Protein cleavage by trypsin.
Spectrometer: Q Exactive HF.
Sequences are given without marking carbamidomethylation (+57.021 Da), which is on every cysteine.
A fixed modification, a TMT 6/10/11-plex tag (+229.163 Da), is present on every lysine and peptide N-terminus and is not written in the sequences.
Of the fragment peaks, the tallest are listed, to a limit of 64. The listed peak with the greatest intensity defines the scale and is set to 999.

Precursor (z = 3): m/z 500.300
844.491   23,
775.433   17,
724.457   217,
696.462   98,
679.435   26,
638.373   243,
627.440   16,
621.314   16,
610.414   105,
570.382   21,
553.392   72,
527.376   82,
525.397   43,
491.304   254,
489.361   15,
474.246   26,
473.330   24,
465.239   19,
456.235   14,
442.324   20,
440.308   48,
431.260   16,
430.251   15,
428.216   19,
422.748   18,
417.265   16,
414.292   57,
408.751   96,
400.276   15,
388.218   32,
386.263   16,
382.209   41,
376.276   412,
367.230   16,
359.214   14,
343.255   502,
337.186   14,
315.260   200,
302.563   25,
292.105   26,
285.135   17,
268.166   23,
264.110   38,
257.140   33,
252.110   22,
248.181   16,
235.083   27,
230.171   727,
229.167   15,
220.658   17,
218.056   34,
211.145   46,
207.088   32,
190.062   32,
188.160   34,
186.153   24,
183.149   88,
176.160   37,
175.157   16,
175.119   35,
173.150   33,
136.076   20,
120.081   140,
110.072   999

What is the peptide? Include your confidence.
LPIGNHFDK
Match confidence: 99%

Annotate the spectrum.
376.276 [y1 +K], 491.304 [y2 +D], 638.373 [y3 +F], 775.433 [y4 +H], 388.218 [y4++], 343.255 [b1 +L], 440.308 [b2 +P], 553.392 [b3 +I], 610.414 [b4 +G], 724.457 [b5 +N], 431.260 [b6++ +H], 465.239 [y6-NH3++], 844.491 [b6-NH3], 422.748 [b6-NH3++], 315.260 [a1], 525.397 [a3], 696.462 [a5], 183.149 [internal PI-CO], 211.145 [internal PI], 252.110 [internal NH], 257.140 [internal HF-CO], 268.166 [internal PIG], 285.135 [internal HF], 382.209 [internal PIGN], 110.072 [imm(H)], 120.081 [imm(F)], 230.171 [cleaved tag]

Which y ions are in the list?
y1, y2, y3 and y4.

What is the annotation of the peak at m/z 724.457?
The ion observed at m/z 724.457 is b5. It represents the first 5 residues (LPIGN), charge 1+.

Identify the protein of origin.
NADH dehydrogenase [ubiquinone] 1 alpha subcomplex assembly factor 4 (Ndufaf4, Q9D1H6), residues 94 to 102.